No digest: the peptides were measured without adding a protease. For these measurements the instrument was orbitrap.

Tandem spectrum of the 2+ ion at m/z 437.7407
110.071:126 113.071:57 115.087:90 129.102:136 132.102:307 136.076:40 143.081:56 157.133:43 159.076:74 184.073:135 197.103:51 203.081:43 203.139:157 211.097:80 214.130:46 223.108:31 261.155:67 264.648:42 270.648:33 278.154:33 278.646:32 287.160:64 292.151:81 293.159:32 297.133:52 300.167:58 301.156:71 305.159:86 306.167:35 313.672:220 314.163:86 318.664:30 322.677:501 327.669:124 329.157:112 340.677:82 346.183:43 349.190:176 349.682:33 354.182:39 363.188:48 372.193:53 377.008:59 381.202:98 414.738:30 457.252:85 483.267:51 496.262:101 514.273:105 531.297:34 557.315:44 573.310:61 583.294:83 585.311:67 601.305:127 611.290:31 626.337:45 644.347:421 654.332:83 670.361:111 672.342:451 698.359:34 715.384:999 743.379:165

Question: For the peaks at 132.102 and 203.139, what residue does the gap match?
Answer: The peaks are 71.037 apart, matching alanine (A) with residue mass 71.037.

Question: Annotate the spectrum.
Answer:
ion	m/z
y1	132.10
b2-NH3	197.10
y2	203.14
b2	214.13
b6-H2O++	292.15
b6++	301.16
b7-H2O++	327.67
b3	329.16
b8-H2O++	363.19
b8++	372.19
b4	457.25
b5-H2O	496.26
b5	514.27
a6	573.31
b6-H2O	583.29
b6	601.31
a7	644.35
b7-H2O	654.33
b7	672.34
a8	715.38
b8	743.38

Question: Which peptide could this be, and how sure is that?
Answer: {"GRDKGSAAL": 0.99}

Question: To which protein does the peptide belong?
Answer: Mitotic-spindle organizing protein 2A (MZT2A, Q6P582), residues 107 to 115.

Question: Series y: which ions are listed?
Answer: y1 and y2.